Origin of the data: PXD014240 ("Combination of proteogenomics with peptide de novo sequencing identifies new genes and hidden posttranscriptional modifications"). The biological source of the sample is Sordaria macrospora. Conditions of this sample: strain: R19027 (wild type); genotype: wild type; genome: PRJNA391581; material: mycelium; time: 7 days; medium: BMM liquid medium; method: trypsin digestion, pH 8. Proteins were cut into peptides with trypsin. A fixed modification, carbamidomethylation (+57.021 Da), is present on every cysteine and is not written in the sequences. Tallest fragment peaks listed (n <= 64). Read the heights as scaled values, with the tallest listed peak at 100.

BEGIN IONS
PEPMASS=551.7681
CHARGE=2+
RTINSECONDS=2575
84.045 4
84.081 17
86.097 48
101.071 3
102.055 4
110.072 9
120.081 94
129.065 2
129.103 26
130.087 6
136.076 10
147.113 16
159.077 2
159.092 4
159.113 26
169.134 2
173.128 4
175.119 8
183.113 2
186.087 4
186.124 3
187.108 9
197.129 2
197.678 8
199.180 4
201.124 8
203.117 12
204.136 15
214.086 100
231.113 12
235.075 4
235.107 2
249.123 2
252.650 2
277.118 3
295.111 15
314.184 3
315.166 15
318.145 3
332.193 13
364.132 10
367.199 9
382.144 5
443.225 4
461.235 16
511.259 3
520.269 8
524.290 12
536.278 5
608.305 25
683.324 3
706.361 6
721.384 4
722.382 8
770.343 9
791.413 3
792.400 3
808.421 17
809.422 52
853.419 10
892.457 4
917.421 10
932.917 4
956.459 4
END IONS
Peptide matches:
- FM(ox)SLFEQGK (confidence 99%)
PTMs: oxidation on M2
Elemental formula: C50H75N11O15S
Bond coverage: 7 of 8
From protein: Glutamine synthetase (SMACR_07837, A0A8S8ZSJ5)
Precursor neutral mass: 1101.522 Da
Residues the ladder does not order: F1-M2
Assignments: 147.113 y1 | 204.136 y2 | 332.193 y3 | 461.235 y4 | 608.305 y5 | 721.384 y6 | 808.421 y7 | 295.111 b2 | 382.144 b3 | 129.103 y1-H2O | 130.087 y1-NH3 | 186.124 y2-H2O | 187.108 y2-NH3 | 314.184 y3-H2O | 315.166 y3-NH3 | 443.225 y4-H2O | 231.113 b2-CH4SO | 318.145 b3-CH4SO | 364.132 b3-H2O | 173.128 internal-SL-CO | 183.113 internal-SL-H2O | 186.087 internal-QG | 201.124 internal-SL | 235.075 internal-M(ox)S | 249.123 internal-FE-CO | 277.118 internal-FE | 84.045 E-H2O immonium | 84.081 K-NH3 immonium | 86.097 L/I immonium | 101.071 Q immonium | 102.055 E immonium | 120.081 F immonium